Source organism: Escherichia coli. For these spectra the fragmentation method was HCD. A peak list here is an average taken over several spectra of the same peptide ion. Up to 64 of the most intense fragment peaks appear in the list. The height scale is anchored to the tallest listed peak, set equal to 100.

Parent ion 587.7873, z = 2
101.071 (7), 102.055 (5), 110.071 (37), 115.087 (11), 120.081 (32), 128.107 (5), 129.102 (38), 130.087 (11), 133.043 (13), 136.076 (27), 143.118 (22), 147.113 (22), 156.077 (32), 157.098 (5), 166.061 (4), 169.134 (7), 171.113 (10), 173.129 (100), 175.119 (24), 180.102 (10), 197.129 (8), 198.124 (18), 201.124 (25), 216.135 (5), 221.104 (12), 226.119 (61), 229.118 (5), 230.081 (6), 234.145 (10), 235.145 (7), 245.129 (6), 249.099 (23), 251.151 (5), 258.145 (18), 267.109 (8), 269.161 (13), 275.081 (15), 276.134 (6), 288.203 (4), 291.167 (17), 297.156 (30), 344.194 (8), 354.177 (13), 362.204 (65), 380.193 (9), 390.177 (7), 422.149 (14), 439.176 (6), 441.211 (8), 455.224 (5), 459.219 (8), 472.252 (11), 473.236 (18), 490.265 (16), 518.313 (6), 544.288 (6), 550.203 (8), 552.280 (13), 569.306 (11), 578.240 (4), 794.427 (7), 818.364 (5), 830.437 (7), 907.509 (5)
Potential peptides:
1. SIGVC(cam)NFQIH - firm, 99%
Modified residues: carbamidomethylation on C5
Monoisotopic mass: 1173.5601 Da
Species: Escherichia coli
Annotation: {"173.129": "a2", "110.071": "imm. H", "120.081": "imm. F", "156.077": "y1", "201.124": "b2", "258.145": "b3", "422.149": "int(C(cam)NF)", "269.161": "y2", "133.043": "imm. C(cam)", "380.193": "y3-NH3", "550.203": "int(C(cam)NFQ)", "459.219": "y7++", "101.071": "imm. Q", "390.177": "int(NFQ)", "544.288": "y4", "251.151": "y2-H2O", "818.364": "y6"}